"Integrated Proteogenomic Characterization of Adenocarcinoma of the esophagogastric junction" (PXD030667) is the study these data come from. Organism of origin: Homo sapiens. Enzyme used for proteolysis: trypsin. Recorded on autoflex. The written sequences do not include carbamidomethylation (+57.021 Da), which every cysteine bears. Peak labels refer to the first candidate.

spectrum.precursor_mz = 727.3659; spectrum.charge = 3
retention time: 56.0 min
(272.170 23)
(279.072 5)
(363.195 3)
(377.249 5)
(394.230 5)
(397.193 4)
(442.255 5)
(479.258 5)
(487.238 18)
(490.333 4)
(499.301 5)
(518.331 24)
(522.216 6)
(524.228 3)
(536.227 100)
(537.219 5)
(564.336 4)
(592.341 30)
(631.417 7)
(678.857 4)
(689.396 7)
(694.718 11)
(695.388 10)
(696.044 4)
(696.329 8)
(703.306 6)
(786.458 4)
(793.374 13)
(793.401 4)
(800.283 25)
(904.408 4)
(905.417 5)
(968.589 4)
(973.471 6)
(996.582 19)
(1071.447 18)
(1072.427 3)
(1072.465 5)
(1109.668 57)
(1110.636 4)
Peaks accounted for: 272.170 (y2), 279.072 (internal-PT[Phospho]), 397.193 (y7²⁺), 442.255 (b8²⁺), 479.258 (b4), 487.238 (y9-H3PO4²⁺), 518.331 (internal-PPPLI), 522.216 (internal-PPPDD), 536.227 (y9²⁺), 592.341 (b5), 689.396 (b6), 694.718 (parent-H3PO4³⁺), 696.329 (y6), 786.458 (b7), 793.374 (y7), 968.589 (a9), 973.471 (y9-H3PO4), 996.582 (b9), 1071.447 (y9), 1109.668 (b10)
Candidates, best first:
1. DLHILPPPLIPT[Phospho]PPPDDPR, almost certain
Theoretical neutral mass: 2179.1079 Da
Intensity explained: 76%
Bonds covered: 10 of 18
Organism: Homo sapiens